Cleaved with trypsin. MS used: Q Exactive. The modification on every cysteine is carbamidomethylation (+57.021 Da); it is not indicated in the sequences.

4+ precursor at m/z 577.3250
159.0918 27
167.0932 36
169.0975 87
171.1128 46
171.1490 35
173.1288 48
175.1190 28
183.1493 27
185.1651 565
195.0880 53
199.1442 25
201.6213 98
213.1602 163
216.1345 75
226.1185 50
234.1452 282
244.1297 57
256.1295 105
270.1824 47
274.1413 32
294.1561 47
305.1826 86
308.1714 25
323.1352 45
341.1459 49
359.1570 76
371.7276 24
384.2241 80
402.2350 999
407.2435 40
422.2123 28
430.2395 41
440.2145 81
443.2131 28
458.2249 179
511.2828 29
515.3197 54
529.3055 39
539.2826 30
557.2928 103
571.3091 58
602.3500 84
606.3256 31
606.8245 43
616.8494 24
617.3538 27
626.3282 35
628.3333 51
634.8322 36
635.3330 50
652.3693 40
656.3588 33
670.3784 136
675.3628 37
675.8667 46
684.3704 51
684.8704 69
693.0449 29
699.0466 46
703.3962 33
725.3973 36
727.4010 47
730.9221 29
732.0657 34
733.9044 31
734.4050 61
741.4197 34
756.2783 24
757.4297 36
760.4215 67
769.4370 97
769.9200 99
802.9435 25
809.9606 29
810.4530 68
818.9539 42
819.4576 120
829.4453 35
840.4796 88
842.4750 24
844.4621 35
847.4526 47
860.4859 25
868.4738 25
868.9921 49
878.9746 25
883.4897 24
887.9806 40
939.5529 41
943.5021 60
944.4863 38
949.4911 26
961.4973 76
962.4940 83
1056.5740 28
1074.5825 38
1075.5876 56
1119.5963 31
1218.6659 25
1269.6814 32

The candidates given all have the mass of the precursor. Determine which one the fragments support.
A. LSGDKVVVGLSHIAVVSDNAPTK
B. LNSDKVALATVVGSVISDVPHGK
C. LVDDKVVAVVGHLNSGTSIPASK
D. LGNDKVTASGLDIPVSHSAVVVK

Pick C, LVDDKVVAVVGHLNSGTSIPASK. Matching b and y ions: 1 for A, 0 for B, 24 for C and 5 for D.

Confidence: 99%
Peak annotations:
167.0932  int(GH-CO)
169.0975  int(PA)
171.1128  int(VA)
171.1490  int(VV-CO)
185.1651  a2
195.0880  int(GH)
199.1442  int(VV)
201.6213  y4^2
213.1602  b2
216.1345  y2-H2O
234.1452  y2
244.1297  int(DK)
256.1295  int(PAS)
270.1824  int(VVA)
294.1561  int(VGH)
305.1826  y3
308.1714  int(GHL)
359.1570  int(DDK)
384.2241  y4-H2O
402.2350  y4
407.2435  int(VGHL)
422.2123  int(GHLN)
443.2131  b4
458.2249  int(VDDK)
515.3197  y5
571.3091  b5
602.3500  y6
606.3256  y12^2
606.8245  y12^2 13C
616.8494  b12^2
617.3538  b12^2 13C
626.3282  y13-NH3^2
634.8322  y13^2
635.3330  y13^2 13C
652.3693  b6-H2O
670.3784  b6
675.3628  y14-H2O^2
675.8667  y14-H2O^2 13C
684.3704  y14^2
684.8704  y14^2 13C
703.3962  y7
725.3973  y15-NH3^2
733.9044  y15^2
760.4215  y8
769.4370  b7
809.9606  y17-H2O^2
810.4530  y17-NH3^2
818.9539  y17^2
829.4453  y9-H2O
840.4796  b8
844.4621  b17-NH3^2
847.4526  y9
887.9806  b18-NH3^2
939.5529  b9
961.4973  y10
962.4940  y10 13C
1056.5740  y11-H2O
1074.5825  y11